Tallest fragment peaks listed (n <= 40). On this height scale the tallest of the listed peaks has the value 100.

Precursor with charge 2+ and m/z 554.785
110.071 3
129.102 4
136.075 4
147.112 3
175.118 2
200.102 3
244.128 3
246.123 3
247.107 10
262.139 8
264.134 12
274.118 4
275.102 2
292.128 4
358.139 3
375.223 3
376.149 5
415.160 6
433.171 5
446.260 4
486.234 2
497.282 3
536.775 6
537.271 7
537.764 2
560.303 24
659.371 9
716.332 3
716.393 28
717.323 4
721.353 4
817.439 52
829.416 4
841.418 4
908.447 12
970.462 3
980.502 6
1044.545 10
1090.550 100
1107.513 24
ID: QYTGVNAIS(+27.99)K - fairly high
Elemental formula: C48H77N13O17
Bond coverage: 9 of 9
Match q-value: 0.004
From protein: Actin-related protein 3 (Actr3, Q99JY9)
Species: Mus musculus
Fragment matches: 129.102 y1-H2O, 136.075 Y immonium, 147.112 y1, 244.128 y2-H2O, 262.139 y2, 264.134 a2, 274.118 b2-H2O, 275.102 b2-NH3, 292.128 b2, 375.223 y3, 376.149 b3-NH3, 433.171 b4-NH3, 446.260 y4, 560.303 y5, 659.371 y6, 716.332 b7-H2O, 716.393 y7, 717.323 b7-NH3, 817.439 y8, 829.416 b8-H2O, 980.502 y9

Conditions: The sample is from Mus musculus. The sample: material: CD4+ effector T cells; extract: Strep-Tactin affinity purification of PD-1 complexes. Protein cleavage by trypsin. Instrument of acquisition: Orbitrap Fusion Lumos. Note that fragments of known charge are reported as if singly charged.